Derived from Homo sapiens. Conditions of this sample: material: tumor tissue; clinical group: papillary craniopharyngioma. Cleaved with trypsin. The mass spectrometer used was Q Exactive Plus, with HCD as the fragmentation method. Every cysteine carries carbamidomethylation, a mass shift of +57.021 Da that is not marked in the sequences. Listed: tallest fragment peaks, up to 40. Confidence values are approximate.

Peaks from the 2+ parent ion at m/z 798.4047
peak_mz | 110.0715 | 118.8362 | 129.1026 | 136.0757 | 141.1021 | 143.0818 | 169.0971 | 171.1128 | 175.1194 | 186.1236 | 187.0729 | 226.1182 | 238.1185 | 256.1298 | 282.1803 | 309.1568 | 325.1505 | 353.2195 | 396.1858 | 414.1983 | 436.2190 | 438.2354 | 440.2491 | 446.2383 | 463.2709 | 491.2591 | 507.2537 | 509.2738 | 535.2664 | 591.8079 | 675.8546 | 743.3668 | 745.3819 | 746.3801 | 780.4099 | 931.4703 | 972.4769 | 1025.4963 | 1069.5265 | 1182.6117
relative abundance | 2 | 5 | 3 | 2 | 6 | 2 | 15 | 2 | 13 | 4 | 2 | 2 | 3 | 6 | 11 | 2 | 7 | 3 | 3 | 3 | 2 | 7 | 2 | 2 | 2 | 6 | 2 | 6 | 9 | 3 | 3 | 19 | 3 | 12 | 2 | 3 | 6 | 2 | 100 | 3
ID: ASSPALPTQPAEEAAR [very strong, 99%]
Formula: C67H110N20O25 | Monoisotopic mass: 1594.7951 Da | Precursor error: -0.2 ppm | Matched intensity: 78% | Bonds covered: 8 of 15 | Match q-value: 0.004 | Species: Homo sapiens | Cleavage: one end was not made by the enzyme
What each peak is: 141.1021: PA-CO internal | 143.0818: AA internal | 169.0971: PA internal | 175.1194: y(1) | 226.1182: QP internal | 238.1185: SPA-H2O internal | 256.1298: SPA internal | 282.1803: PAL internal | 325.1505: b(4)-H2O | 396.1858: b(5)-H2O | 414.1983: b(5) | 436.2190: y(8)++ | 440.2491: LPTQ internal | 446.2383: y(4) | 509.2738: b(6)-H2O | 535.2664: y(10)++ | 591.8079: y(11)++ | 675.8546: y(13)++ | 743.3668: y(7) | 972.4769: y(9) | 1069.5265: y(10) | 1182.6117: y(11)